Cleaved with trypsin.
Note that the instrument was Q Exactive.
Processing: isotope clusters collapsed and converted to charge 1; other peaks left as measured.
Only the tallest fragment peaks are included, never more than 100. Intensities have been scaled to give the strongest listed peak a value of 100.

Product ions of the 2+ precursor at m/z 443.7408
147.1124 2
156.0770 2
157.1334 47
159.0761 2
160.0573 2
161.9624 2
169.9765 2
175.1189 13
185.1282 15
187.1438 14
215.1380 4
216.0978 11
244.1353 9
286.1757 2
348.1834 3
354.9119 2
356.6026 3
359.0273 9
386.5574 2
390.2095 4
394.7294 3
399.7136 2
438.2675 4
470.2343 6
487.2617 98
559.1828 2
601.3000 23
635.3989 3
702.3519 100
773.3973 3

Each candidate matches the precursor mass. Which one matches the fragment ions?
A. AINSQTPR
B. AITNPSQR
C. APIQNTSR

Final answer: B, AITNPSQR.

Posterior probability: 0.99
Peak annotations: a2 = 157.1334; y1 = 175.1189; b2 = 185.1282; int. IT-CO = 187.1438; int. IT = 215.1380; int. TN = 216.0978; y4++ = 244.1353; b3 = 286.1757; y3 = 390.2095; y4-NH3 = 470.2343; y4 = 487.2617; y5 = 601.3000; y6 = 702.3519